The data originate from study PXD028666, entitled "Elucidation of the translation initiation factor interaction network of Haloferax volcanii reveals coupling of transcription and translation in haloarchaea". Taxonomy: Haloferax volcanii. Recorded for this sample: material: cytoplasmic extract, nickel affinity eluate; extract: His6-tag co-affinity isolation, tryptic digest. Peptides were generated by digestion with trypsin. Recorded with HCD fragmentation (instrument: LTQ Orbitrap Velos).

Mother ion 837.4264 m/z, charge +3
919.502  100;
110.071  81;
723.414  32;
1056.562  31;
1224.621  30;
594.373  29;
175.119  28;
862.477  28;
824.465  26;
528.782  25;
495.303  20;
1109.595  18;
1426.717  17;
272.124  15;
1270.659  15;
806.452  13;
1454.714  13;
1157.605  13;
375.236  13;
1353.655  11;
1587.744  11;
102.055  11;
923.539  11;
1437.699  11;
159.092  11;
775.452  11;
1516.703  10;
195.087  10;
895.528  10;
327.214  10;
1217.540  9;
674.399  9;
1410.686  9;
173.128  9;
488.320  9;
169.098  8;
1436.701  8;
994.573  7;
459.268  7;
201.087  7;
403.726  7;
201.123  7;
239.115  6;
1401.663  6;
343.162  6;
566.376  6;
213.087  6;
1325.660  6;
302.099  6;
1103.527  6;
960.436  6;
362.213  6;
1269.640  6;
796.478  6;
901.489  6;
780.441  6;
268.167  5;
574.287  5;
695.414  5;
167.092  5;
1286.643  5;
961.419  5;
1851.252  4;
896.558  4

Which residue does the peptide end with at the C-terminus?
Arginine, written R.

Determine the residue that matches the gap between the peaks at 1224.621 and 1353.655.
For a gap of 129.034, the match is glutamate (E), with residue mass 129.043.

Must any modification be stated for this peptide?
No, none.

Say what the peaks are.
102.055 = Imm-E, 110.071 = Imm-H, 159.092 = Imm-W, 167.092 = internal HG-CO, 169.098 = internal AP, 173.128 = internal TV-CO, 175.119 = y1, 195.087 = internal HG, 201.123 = internal TV, 239.115 = internal TH, 268.167 = internal VAP, 302.099 = internal ADD, 327.214 = b3, 362.213 = b7++, 375.236 = y3, 403.726 = b8-H2O++, 488.320 = y4, 495.303 = b5, 528.782 = y9++, 566.376 = a6, 594.373 = b6, 674.399 = y5, 723.414 = b7, 775.452 = y6, 806.452 = b8-H2O, 824.465 = b8, 862.477 = y7, 901.489 = y8-H2O, 919.502 = y8, 923.539 = b9, 994.573 = b10, 1056.562 = y9, 1103.527 = b21-NH3++, 1109.595 = b11, 1157.605 = y10, 1224.621 = b12, 1286.643 = y11, 1353.655 = b13, 1401.663 = y12, 1426.717 = a14, 1436.701 = b14-H2O, 1437.699 = b14-NH3, 1454.714 = b14, 1516.703 = y13, 1587.744 = y14

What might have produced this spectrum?
RVAPAVETVADDETHGSTWISLR
Conf.: almost certain